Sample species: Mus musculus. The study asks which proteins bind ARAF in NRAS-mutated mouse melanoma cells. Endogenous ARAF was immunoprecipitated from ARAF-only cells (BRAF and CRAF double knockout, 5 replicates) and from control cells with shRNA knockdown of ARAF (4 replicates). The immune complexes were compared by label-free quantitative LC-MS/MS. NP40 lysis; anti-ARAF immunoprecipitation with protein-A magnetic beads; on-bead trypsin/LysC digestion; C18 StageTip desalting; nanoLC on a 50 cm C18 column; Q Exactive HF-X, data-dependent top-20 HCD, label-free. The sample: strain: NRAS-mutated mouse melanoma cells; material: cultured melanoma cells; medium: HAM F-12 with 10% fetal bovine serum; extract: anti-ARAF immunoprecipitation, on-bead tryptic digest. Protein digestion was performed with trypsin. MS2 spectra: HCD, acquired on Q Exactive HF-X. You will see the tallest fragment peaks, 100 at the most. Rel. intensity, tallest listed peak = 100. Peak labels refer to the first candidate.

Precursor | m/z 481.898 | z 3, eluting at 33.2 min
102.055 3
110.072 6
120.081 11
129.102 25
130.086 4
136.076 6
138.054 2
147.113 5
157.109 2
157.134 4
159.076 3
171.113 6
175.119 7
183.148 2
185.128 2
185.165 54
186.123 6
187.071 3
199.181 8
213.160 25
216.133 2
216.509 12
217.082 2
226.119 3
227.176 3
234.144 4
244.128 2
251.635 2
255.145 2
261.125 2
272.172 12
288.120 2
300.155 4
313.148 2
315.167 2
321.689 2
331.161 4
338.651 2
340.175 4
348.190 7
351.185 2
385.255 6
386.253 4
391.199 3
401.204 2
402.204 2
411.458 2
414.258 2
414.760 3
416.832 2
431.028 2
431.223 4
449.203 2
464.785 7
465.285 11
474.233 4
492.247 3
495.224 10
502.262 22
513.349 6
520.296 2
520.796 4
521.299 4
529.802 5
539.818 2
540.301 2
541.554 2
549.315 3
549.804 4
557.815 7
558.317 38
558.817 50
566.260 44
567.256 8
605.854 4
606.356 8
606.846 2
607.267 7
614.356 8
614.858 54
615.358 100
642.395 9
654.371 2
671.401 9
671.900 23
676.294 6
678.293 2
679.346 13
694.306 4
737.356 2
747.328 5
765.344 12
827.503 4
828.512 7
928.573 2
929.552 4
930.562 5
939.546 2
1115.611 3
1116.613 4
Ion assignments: immonium F at 120.081, y1-18 at 129.102, y1-17 at 130.086, y1 at 147.113, a2 at 216.133, b2-18 at 226.119, y2 at 234.144, b2 at 244.128, y3-17 at 331.161, b6-18^2+ at 338.651, y6^2+ at 340.175, y3 at 348.190, b3 at 391.199, y4-64 at 431.223, b4-18 at 474.233, b4 at 492.247, y4 at 495.224, y5-64 at 502.262, y5 at 566.260, b5 at 607.267, b6-18 at 676.294, y6 at 679.346, b6 at 694.306, b7-18 at 747.328, b7 at 765.344
Peptide candidates: {"DKFTDSAIAM[Oxidation]NSK": 0.99}
Modified residues: oxidation on M10
Formula: C60H98N16O23S
Protein: Ataxin-2-like protein (Atxn2l, Q7TQH0)
Neutral mass: 1442.672 Da
Order not shown by the fragments: D1-K2